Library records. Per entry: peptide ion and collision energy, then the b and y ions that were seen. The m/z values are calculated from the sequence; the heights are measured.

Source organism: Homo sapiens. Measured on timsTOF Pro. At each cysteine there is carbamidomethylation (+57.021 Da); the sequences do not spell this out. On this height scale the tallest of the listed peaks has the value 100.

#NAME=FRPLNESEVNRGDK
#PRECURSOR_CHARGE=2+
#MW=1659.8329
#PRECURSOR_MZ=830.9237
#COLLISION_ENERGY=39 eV
|Peak m/z|rel. int.|Annotation|
|---|---|---|
|1357.671|34|y(12)|
|973.474|32|b(8)|
|904.448|29|y(8)|
|844.431|14|b(7)|
|757.399|62|b(6)|
|688.374|14|y(6)|
|628.357|49|b(5)|
|319.161|100|y(3)|
|304.177|74|b(2)|
END

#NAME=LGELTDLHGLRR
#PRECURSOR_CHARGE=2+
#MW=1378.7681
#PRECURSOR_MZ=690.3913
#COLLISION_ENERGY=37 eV
|Peak m/z|rel. int.|Annotation|
|---|---|---|
|936.479|33|b(9)|
|866.495|14|y(7)|
|751.469|32|y(6)|
|638.385|28|y(5)|
|629.314|29|b(6)|
|501.326|64|y(4)|
|413.239|100|b(4)|
|300.155|86|b(3)|
END

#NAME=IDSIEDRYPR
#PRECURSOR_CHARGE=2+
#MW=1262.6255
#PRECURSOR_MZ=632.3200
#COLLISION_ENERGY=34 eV
|Peak m/z|rel. int.|Annotation|
|---|---|---|
|1035.522|17|y(8)|
|835.406|15|y(6)|
|829.405|100|b(7)|
|706.363|15|y(5)|
|673.304|78|b(6)|
|591.336|14|y(4)|
|558.277|83|b(5)|
|435.235|83|y(3)|
|316.150|29|b(3)|
|229.118|53|b(2)|
END

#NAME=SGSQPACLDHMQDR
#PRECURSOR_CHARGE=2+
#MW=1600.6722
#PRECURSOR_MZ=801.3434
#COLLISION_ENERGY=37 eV
|Peak m/z|rel. int.|Annotation|
|---|---|---|
|1145.483|48|y(9)|
|1074.446|28|y(8)|
|914.415|52|y(7)|
|801.356|85|b(8)|
|801.331|58|y(6)|
|686.304|100|y(5)|
|549.245|17|y(4)|
|457.204|30|b(5)|
|360.151|54|b(4)|
END

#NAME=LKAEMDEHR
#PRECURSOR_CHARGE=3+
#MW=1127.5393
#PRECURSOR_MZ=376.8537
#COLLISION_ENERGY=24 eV
|Peak m/z|rel. int.|Annotation|
|---|---|---|
|887.368|18|y(7)|
|816.331|47|y(6)|
|687.288|65|y(5)|
|573.307|16|b(5)|
|556.247|36|y(4)|
|508.235|27|y(8)^2|
|441.220|100|y(3)|
|344.148|34|y(5)^2|
|312.178|36|y(2)|
|278.627|32|y(4)^2|
END

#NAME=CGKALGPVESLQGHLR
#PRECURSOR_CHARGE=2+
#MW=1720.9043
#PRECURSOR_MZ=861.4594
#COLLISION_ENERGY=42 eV
|Peak m/z|rel. int.|Annotation|
|---|---|---|
|1112.577|30|b(11)|
|999.493|53|b(10)|
|912.461|31|b(9)|
|810.458|72|y(7)|
|723.426|50|y(6)|
|610.342|47|y(5)|
|425.262|100|y(3)|
END

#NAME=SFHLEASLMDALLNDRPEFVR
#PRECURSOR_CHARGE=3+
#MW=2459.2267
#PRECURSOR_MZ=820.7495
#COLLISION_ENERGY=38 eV
|Peak m/z|rel. int.|Annotation|
|---|---|---|
|1131.514|10|b(10)|
|1113.570|43|y(19)^2|
|1045.041|71|y(18)^2|
|1020.496|45|b(18)^2|
|1016.487|26|b(9)|
|988.499|100|y(17)^2|
|923.978|77|y(16)^2|
|918.479|50|y(7)|
|888.459|70|y(15)^2|
|844.943|35|y(14)^2|
|803.452|57|y(6)|
|788.401|19|y(13)^2|
|772.362|33|b(7)|
|722.881|43|y(12)^2|
|714.863|93|b(13)^2|
|685.330|54|b(6)|
|665.367|50|y(11)^2|
|658.321|24|b(12)^2|
|647.351|45|y(5)|
|614.293|39|b(5)|
|601.779|37|b(11)^2|
|573.307|73|y(9)^2|
|516.765|35|y(8)^2|
|485.251|95|b(4)|
|421.256|52|y(3)|
|402.230|52|y(6)^2|
|372.167|77|b(3)|
END

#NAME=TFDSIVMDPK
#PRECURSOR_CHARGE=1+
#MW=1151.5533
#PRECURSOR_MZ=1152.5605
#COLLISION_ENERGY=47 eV
|Peak m/z|rel. int.|Annotation|
|---|---|---|
|909.402|76|b(8)|
|904.444|29|y(8)|
|794.375|30|b(7)|
|789.417|72|y(7)|
|702.385|80|y(6)|
|663.335|77|b(6)|
|589.301|32|y(5)|
|564.266|32|b(5)|
|490.233|16|y(4)|
|451.182|78|b(4)|
|364.150|70|b(3)|
|359.193|100|y(3)|
END